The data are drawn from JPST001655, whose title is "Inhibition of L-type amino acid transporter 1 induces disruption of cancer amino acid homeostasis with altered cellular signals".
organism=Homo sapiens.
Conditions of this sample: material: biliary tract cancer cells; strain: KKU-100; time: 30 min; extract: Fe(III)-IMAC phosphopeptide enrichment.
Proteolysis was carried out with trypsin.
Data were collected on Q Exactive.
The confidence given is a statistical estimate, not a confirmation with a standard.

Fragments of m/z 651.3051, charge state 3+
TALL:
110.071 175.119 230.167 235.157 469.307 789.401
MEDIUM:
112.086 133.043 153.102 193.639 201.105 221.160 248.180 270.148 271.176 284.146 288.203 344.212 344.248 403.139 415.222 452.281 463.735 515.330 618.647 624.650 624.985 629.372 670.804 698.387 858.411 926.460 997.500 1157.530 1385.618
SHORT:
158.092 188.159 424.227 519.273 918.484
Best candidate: [+229.1629]-RT[+79.9663]PMC[+57.0215]AHC[+57.0215]NQVIR (prob. 99%)
PTMs: a TMT 6/10/11-plex tag on the N-terminus, phosphorylation on T2, carbamidomethylation on C5 and carbamidomethylation on C8 | Share of listed intensity explained: 65% | Backbone bonds with an ion: 10 of 12 | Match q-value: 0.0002 | Protein: PDZ and LIM domain protein 5 (PDLIM5, Q96HC4) | Location: 416-428 | Measured neutral mass: 1950.893 Da
Assigned peaks:
175.119: y1
288.203: y2
515.330: y4
629.372: y5
789.401: y6
926.460: y7
463.735: y7²⁺
997.500: y8
1157.530: y9
1385.618: y11
193.639: b1²⁺
284.146: b2²⁺
158.092: y1-NH3
271.176: y2-NH3
469.307: b2-H3PO4
235.157: b2-H3PO4²⁺
618.647: parent-H3PO4³⁺
403.139: C[+57.0215]NQ internal
110.071: H immonium
112.086: R-NH3 immonium
133.043: C(cam) immonium